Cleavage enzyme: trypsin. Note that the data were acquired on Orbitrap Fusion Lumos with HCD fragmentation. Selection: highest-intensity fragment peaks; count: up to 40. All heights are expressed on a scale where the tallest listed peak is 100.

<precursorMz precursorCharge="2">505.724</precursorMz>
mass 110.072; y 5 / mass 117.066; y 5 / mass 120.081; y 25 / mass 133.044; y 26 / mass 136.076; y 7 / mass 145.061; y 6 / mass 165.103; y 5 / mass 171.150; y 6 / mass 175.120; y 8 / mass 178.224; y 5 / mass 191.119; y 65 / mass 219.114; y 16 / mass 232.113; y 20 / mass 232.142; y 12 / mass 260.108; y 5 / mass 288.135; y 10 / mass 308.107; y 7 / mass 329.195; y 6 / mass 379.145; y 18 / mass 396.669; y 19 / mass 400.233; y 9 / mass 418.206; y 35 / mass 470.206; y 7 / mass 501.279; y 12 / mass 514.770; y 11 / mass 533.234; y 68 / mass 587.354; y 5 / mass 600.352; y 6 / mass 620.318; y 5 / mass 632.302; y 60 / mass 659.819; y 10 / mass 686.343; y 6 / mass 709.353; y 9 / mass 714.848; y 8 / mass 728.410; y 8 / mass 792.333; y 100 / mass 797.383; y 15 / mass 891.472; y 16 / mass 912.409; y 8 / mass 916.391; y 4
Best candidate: AFC[+57.0215]VDGEGR 0.99
Molecular formula: C41H63N13O15S; Calculated monoisotopic mass: 1009.4287 Da; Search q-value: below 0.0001; Measured neutral mass: 1009.433 Da; Order not fixed by the main ion series: G6-E7
Peak annotations:
175.12  y1 +R
232.14  y2 +G
418.21  y4 +GE
533.23  y5 +D
632.30  y6 +V
792.33  y7 +C[+57.0215]
396.67  y7^2+
470.21  y8^2+ +F
219.11  b2 +AF
379.15  b3 +C[+57.0215]
191.12  a2
232.11  C[+57.0215]V-CO internal
260.11  C[+57.0215]V internal
308.11  FC[+57.0215] internal
120.08  imm. F
133.04  imm. C(cam)
Another precursor seems to contribute: SGDEVHYQVTAGPR (3+), giving b2 145.06, y3 329.20, y4 400.23, y5 501.28, y6 600.35, y7 728.41, y8 891.47